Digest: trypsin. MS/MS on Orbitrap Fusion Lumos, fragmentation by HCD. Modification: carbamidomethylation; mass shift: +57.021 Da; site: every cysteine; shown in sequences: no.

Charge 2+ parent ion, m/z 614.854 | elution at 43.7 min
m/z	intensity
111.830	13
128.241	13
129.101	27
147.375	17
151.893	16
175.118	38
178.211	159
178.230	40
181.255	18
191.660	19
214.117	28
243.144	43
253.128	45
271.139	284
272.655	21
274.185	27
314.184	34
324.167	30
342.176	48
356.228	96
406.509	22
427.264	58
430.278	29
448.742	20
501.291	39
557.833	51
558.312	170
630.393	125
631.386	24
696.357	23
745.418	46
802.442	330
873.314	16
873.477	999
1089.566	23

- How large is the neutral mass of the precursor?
  The m/z less the proton mass (1.00728), all multiplied by 2, is 1227.693 Da.

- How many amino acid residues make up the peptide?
  A total of 11 residues.

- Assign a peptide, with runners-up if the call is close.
  LK(gg)AGDTVGVVR, 0.99

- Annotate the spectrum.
  y1 = 175.118; y2 = 274.185; int K(gg)A = 314.184; b6-NH3++ = 342.176; b2 = 356.228; b3 = 427.264; y4 = 430.278; y10++ = 558.312; y6 = 630.393; y7 = 745.418; y8 = 802.442; y9 = 873.477

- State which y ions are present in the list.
  y1, y2, y4, y6, y7, y8, y9 and y10.

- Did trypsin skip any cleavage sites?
  Count: 0.